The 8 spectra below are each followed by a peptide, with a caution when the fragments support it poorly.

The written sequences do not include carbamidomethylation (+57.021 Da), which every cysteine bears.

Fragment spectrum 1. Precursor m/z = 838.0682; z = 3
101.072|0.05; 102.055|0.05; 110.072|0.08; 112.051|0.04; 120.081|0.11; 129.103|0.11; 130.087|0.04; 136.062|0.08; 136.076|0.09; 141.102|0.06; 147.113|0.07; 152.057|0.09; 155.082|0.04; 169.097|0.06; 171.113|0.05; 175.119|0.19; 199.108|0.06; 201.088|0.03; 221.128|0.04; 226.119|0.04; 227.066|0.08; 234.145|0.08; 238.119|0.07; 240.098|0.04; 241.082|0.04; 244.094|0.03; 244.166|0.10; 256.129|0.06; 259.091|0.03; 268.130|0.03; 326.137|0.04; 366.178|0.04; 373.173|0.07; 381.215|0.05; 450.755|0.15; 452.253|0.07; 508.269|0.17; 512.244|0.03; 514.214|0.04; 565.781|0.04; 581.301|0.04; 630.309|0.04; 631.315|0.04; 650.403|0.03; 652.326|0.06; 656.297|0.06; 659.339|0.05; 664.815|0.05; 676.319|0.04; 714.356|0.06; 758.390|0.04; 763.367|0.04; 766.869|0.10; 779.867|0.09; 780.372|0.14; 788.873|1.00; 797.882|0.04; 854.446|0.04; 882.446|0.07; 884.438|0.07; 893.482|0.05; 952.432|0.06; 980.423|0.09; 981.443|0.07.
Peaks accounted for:
* 147.113 = y1
* 234.145 = y2
* 381.215 = y3
* 452.253 = y4
* 581.301 = y5
* 652.326 = y6
* 893.482 = y8
* 980.423 = b9
* 129.103 = y1-H2O
* 130.087 = y1-NH3
* 763.367 = y7-NH3
* 758.390 = y14-NH3 2+
* 244.094 = b3-H2O
* 714.356 = b7-H3PO4
* 882.446 = b9-H3PO4
* 952.432 = a9
* 101.072 = immonium Q
* 102.055 = immonium E
* 120.081 = immonium F
Rank 1: SSSLNRS[+79.9663]PAPGTQQQIQAEAFSK
Confidence in the match: 50%
Other possibilities: S[+79.9663]SSLNRSPAPGTQQQIQAEAFSK 15%; SS[+79.9663]SLNRSPAPGTQQQIQAEAFSK 10%; SSS[+79.9663]LNRSPAPGTQQQIQAEAFSK 10%
Same sequence; the site is what is uncertain.

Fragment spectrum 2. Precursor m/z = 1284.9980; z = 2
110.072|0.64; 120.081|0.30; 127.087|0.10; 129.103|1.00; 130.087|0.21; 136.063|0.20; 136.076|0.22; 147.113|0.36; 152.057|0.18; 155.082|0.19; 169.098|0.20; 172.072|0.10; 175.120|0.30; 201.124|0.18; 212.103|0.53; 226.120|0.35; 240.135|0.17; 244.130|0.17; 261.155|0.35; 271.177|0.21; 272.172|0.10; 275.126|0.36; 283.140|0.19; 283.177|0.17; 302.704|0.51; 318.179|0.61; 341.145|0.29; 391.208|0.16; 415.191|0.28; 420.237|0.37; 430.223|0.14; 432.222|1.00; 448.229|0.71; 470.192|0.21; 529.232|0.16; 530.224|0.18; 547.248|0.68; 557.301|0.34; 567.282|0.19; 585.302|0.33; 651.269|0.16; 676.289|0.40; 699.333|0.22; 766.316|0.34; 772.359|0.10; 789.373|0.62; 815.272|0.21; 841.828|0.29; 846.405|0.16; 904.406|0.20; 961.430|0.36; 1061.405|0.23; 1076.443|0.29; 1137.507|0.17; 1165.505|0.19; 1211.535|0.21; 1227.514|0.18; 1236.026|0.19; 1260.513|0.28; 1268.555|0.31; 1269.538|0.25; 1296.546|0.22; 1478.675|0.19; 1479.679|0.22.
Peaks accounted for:
* 147.113 = y1
* 261.155 = y2
* 318.179 = y3
* 432.222 = y4
* 547.248 = y5
* 676.289 = y6
* 789.373 = y7
* 904.406 = y8
* 1211.535 = y11
* 1061.405 = y18 2+
* 155.082 = b2
* 212.103 = b3
* 448.229 = b5
* 699.333 = b7
* 846.405 = b8
* 961.430 = b9
* 1076.443 = b10
* 129.103 = y1-H2O
* 130.087 = y1-NH3
* 244.130 = y2-NH3
* 415.191 = y4-NH3
* 529.232 = y5-H2O
* 530.224 = y5-NH3
* 772.359 = y7-NH3
* 430.223 = b5-H2O
* 567.282 = b6-H2O
* 1260.513 = b12-H3PO4
* 841.828 = b16-H3PO4 2+
* 127.087 = a2
* 420.237 = a5
* 1236.026 = prec-H3PO4 2+
* 172.072 = internal NG
* 275.126 = internal HH
* 391.208 = internal PGVH
* 110.072 = immonium H
* 120.081 = immonium F
* 136.076 = immonium Y
Rank 1: GPGVHHNFDDS[+79.9663]DSGYDLEDNGNK
Confidence in the match: 90%
Other possibilities: GPGVHHNFDDSDS[+79.9663]GYDLEDNGNK 10%
Same sequence; the site is what is uncertain.
Precursor mass error: -0.5 ppm
Share of listed intensity explained: 66%

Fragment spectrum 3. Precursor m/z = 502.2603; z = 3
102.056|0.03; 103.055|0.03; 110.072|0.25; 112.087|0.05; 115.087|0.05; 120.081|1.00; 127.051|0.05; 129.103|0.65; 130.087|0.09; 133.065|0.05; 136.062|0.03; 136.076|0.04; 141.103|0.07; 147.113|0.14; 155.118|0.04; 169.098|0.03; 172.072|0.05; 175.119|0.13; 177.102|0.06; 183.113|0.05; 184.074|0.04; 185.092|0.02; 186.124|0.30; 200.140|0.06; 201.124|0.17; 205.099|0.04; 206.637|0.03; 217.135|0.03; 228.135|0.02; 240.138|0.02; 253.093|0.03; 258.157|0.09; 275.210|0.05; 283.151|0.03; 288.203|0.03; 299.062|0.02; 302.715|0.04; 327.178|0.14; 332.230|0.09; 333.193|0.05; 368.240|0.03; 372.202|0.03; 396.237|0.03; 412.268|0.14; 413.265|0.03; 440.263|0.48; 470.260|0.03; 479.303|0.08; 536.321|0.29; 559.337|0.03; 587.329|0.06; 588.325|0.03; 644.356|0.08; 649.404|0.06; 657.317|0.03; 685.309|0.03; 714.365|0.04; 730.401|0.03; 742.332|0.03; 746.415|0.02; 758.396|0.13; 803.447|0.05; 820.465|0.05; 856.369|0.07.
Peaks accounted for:
* 147.113 = y1
* 275.210 = y2
* 332.230 = y3
* 479.303 = y4
* 536.321 = y5
* 649.404 = y6
* 820.465 = y8
* 258.157 = b2
* 685.309 = b5
* 742.332 = b6
* 856.369 = b7
* 129.103 = y1-H2O
* 130.087 = y1-NH3
* 746.415 = y7-NH3
* 803.447 = y8-NH3
* 327.178 = b3-H3PO4
* 440.263 = b4-H3PO4
* 587.329 = b5-H3PO4
* 644.356 = b6-H3PO4
* 758.396 = b7-H3PO4
* 657.317 = a5
* 172.072 = internal GN
* 177.102 = internal FG-CO
* 186.124 = internal GK
* 200.140 = internal NL-CO
* 205.099 = internal FG
* 228.135 = internal NL
* 333.193 = internal FGK
* 112.087 = immonium R-NH3
* 120.081 = immonium F
Rank 1: RTS[+79.9663]IFGNLGFGKK
Confidence in the match: 95%
Precursor mass error: -0.6 ppm
Share of listed intensity explained: 71%

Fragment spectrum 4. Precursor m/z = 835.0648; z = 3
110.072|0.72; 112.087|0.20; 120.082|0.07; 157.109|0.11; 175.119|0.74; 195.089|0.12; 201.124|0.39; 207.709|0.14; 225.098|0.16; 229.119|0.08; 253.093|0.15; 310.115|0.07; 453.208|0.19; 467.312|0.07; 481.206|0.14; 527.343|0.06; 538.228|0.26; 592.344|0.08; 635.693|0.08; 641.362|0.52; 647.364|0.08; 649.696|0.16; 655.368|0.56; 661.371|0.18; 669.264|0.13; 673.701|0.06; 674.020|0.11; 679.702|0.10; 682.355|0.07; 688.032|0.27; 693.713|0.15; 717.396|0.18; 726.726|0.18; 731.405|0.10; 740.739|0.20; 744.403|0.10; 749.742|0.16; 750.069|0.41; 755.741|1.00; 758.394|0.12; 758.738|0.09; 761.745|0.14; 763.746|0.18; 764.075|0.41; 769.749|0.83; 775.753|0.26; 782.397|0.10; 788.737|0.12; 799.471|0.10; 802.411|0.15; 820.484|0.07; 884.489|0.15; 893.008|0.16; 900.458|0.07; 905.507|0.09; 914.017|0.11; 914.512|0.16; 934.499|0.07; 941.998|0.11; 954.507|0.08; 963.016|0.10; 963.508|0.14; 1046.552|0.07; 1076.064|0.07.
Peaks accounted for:
* 175.119 = y1
* 527.343 = y4
* 229.119 = b2
* 481.206 = b4
* 538.228 = b5
* 669.264 = b6
* 157.109 = y1-H2O
* 934.499 = y16-H3PO4 2+
* 963.016 = y17-H3PO4 2+
* 201.124 = a2
* 453.208 = a4
* 802.411 = prec-H3PO4 3+
* 310.115 = internal DHG
* 110.072 = immonium H
* 112.087 = immonium R-NH3
Rank 1: DIDHGMISVRPPS[+79.9663]RPAS[+79.9663]PVRR
Confidence in the match: 45%
Other possibilities: DIDHGMIS[+79.9663]VRPPSRPAS[+79.9663]PVRR 35%; DIDHGMIS[+79.9663]VRPPS[+79.9663]RPASPVRR 10%
Same sequence; the site is what is uncertain.

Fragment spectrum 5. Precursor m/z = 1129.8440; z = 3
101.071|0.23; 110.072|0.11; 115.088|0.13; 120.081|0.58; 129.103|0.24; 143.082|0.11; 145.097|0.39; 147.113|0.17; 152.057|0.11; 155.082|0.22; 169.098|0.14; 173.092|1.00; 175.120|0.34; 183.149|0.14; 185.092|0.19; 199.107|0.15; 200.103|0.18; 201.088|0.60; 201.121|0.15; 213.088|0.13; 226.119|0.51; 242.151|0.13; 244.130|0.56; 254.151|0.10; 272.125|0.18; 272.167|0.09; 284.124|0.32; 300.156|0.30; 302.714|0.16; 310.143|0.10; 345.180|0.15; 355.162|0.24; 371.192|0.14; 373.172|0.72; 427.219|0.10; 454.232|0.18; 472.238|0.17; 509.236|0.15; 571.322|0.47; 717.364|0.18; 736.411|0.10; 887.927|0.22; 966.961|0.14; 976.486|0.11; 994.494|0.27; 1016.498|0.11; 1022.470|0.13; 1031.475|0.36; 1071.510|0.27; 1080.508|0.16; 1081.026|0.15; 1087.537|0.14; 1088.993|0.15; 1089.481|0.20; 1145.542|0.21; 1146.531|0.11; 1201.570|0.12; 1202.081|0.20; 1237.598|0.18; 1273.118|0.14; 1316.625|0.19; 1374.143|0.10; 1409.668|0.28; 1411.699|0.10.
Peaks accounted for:
* 175.120 = y1
* 736.411 = y7
* 994.494 = y9
* 173.092 = b2
* 244.130 = b3
* 373.172 = b4
* 472.238 = b5
* 976.486 = y9-H2O
* 717.364 = y13-H3PO4 2+
* 887.927 = y16-H3PO4 2+
* 966.961 = y18-H3PO4 2+
* 1031.475 = y19-H3PO4 2+
* 1088.993 = y20-H3PO4 2+
* 1145.542 = y21-H3PO4 2+
* 1202.081 = y22-H3PO4 2+
* 1237.598 = y23-H3PO4 2+
* 1273.118 = y24-H3PO4 2+
* 1316.625 = y25-H3PO4 2+
* 1374.143 = y26-H3PO4 2+
* 1409.668 = y27-H3PO4 2+
* 155.082 = b2-H2O
* 226.119 = b3-H2O
* 355.162 = b4-H2O
* 454.232 = b5-H2O
* 145.097 = a2
* 345.180 = a4
* 115.088 = internal AA-CO
* 143.082 = internal AA
* 199.107 = internal TP
* 201.088 = internal AE
* 272.125 = internal AAE
* 300.156 = internal AEV
* 371.192 = internal AAEV
* 120.081 = immonium F
Rank 1: TAAEVADSAALLDEGTPEDRVS[+79.9663]DEEAGKTGFR
Confidence in the match: 95%
Precursor mass error: -1.5 ppm
Share of listed intensity explained: 66%

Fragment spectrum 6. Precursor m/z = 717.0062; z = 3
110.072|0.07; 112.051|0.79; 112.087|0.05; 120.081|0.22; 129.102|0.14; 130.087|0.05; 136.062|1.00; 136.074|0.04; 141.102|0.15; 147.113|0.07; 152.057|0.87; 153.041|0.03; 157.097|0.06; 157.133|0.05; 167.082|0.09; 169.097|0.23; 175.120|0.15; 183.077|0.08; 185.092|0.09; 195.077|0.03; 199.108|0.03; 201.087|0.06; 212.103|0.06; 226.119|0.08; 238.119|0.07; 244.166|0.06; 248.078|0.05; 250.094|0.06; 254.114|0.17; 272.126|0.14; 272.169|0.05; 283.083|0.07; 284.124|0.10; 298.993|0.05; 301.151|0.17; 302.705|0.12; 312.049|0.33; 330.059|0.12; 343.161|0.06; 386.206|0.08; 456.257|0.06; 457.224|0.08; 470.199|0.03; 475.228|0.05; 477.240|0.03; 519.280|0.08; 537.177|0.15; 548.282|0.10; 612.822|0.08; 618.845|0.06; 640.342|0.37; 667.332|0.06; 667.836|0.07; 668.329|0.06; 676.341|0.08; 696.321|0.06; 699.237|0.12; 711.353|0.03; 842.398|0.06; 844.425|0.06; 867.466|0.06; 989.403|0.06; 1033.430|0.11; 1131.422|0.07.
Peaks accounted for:
* 175.120 = y1
* 456.257 = y4
* 640.342 = y6
* 867.466 = y9
* 519.280 = y11-H2O 2+
* 711.353 = b7-H3PO4
* 989.403 = b9-H2O
* 112.087 = immonium R-NH3
Rank 1: RATQQGS[+79.9663]PTSTSGAVPSPPSR
Confidence in the match: 50%
Other possibilities: RATQQGSPTSTS[+79.9663]GAVPSPPSR 15%; RATQQGSPTST[+79.9663]SGAVPSPPSR 5%; RATQQGSPTS[+79.9663]TSGAVPSPPSR 5%
Same sequence; the site is what is uncertain.

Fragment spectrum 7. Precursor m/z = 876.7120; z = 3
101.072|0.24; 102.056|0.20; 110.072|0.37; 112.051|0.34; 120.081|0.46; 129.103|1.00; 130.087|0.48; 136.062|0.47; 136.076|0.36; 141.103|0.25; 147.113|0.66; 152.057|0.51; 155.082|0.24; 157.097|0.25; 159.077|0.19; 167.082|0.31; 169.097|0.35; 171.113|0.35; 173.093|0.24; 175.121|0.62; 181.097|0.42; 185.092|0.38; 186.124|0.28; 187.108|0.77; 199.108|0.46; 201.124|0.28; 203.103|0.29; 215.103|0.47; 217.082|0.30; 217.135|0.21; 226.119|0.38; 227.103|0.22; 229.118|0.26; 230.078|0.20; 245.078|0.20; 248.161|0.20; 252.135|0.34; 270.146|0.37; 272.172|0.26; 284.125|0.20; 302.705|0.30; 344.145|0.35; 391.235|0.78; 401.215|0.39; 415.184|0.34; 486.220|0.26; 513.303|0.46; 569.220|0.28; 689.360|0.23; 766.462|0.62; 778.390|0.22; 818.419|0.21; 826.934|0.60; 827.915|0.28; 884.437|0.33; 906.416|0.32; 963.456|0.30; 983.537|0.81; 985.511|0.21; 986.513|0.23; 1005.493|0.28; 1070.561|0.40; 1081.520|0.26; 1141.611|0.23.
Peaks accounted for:
* 147.113 = y1
* 391.235 = y3
* 906.416 = y7
* 1005.493 = y8
* 215.103 = b2
* 344.145 = b3
* 415.184 = b4
* 486.220 = b5
* 129.103 = y1-H2O
* 130.087 = y1-NH3
* 187.108 = a2
* 569.220 = internal PPSGDD
* 101.072 = immonium Q
* 102.056 = immonium E
* 120.081 = immonium F
Rank 1: DVEAAT[+79.9663]PPSGDDSSTLVEEQEPFK
Confidence in the match: 35%
Other possibilities: DVEAATPPSGDDSS[+79.9663]TLVEEQEPFK 15%; DVEAATPPSGDDSST[+79.9663]LVEEQEPFK 15%; DVEAATPPSGDDS[+79.9663]STLVEEQEPFK 10%
Same sequence; the site is what is uncertain.

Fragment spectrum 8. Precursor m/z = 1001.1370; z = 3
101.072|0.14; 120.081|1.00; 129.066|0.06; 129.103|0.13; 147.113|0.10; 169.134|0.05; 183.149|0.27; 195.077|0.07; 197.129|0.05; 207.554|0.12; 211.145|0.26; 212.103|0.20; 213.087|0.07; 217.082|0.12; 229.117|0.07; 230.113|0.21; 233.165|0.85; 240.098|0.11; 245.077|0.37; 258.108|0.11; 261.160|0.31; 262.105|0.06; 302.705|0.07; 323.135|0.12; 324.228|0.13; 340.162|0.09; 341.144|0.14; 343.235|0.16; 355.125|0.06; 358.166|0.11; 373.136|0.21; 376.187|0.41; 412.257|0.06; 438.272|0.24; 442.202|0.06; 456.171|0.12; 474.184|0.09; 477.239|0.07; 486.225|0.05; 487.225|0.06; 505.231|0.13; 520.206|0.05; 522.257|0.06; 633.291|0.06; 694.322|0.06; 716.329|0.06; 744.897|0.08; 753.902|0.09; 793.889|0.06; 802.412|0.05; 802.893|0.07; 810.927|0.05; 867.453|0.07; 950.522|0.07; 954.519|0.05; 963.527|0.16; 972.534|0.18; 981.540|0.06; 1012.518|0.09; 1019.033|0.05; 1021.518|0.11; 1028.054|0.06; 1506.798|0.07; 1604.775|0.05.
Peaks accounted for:
* 147.113 = y1
* 343.235 = y3
* 694.322 = y6
* 261.160 = b2
* 376.187 = b3
* 505.231 = b4
* 633.291 = b5
* 129.103 = y1-H2O
* 412.257 = y4-H3PO4
* 1604.775 = y14-H3PO4
* 802.893 = y14-H3PO4 2+
* 1021.518 = y18-H3PO4 2+
* 487.225 = b4-H2O
* 716.329 = b6-H2O
* 233.165 = a2
* 477.239 = a4
* 323.135 = internal NPE-H2O
* 324.228 = internal PIL
* 341.144 = internal NPE
* 355.125 = internal DEQ-H2O
* 373.136 = internal DEQ
* 438.272 = internal PILN
* 474.184 = internal DEQT
* 101.072 = immonium Q
* 120.081 = immonium F
Rank 1: FLDEQTQPILNPETEKT[+79.9663]SRPSS[+79.9663]PVK
Confidence in the match: 35%
Other possibilities: FLDEQTQPILNPETEKTS[+79.9663]RPSS[+79.9663]PVK 30%; FLDEQTQPILNPET[+79.9663]EKTSRPSS[+79.9663]PVK 10%; FLDEQTQPILNPETEKTSRPS[+79.9663]S[+79.9663]PVK 5%
Same sequence; the site is what is uncertain.

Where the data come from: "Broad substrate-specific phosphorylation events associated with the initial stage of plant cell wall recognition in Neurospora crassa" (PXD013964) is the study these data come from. The specimen is from Neurospora crassa. Proteins were cut into peptides with trypsin. Spectra from Q Exactive.